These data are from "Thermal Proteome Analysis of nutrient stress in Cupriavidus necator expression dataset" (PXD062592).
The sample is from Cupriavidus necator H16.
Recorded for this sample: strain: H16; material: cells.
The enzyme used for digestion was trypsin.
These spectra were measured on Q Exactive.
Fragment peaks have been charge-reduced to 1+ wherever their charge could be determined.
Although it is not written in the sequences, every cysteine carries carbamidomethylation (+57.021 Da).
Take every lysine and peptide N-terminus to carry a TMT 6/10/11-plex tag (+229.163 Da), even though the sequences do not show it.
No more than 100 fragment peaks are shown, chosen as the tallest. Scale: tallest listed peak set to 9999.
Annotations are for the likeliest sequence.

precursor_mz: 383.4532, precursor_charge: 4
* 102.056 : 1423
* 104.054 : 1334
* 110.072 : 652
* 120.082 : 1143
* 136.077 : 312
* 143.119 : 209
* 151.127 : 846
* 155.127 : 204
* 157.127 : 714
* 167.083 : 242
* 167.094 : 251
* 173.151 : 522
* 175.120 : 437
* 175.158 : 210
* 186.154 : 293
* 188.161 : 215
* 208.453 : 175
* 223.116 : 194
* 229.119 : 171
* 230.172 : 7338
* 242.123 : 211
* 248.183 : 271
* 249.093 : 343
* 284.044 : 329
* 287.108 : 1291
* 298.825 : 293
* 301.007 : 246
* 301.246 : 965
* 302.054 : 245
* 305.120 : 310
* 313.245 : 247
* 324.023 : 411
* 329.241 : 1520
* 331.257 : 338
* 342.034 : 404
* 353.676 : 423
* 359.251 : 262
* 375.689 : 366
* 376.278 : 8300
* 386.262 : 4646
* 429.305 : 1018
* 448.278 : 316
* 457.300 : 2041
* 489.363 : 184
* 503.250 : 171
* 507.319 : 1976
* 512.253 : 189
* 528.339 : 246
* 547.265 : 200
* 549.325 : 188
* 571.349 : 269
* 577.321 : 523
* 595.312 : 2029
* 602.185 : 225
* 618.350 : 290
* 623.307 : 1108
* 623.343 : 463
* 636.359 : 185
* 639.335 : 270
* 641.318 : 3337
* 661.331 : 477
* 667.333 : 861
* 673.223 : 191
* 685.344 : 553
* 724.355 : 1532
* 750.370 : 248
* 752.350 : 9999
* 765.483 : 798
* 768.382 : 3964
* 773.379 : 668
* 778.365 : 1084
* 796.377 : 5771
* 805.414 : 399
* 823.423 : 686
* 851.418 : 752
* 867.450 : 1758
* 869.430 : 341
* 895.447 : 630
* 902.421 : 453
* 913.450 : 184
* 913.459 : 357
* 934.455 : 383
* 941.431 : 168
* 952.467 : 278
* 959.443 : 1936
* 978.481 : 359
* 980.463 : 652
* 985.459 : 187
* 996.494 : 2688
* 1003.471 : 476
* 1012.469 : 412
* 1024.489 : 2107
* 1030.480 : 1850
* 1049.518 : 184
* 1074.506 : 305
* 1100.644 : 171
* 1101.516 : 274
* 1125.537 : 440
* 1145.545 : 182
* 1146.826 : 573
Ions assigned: y1 = 376.278 | y2 = 507.319 | y3 = 636.359 | y5 = 902.421 | y6 = 1003.471 | y7 = 1074.506 | y8 = 1145.545 | b1 = 329.241 | b2 = 386.262 | b3 = 457.300 | b4 = 528.339 | b6 = 796.377 | b7 = 895.447 | b8 = 1024.489 | y1-NH3 = 359.251 | y3-H2O = 618.350 | y6-H2O = 985.459 | b6-H2O = 778.365 | a1 = 301.246 | a3 = 429.305 | a6 = 768.382 | a7 = 867.450 | a8 = 996.494 | imm E = 102.056 | imm M = 104.054 | cleaved tag = 230.172
Rank 1: VGAATEVEMK with a calcium ion in place of two protons (+37.947 Da) (unlocalised), probability 0.90
Protein match: Chaperonin GroEL (groEL, Q0KDR7)
Taxon: Cupriavidus necator
Precursor neutral mass: 1529.784 Da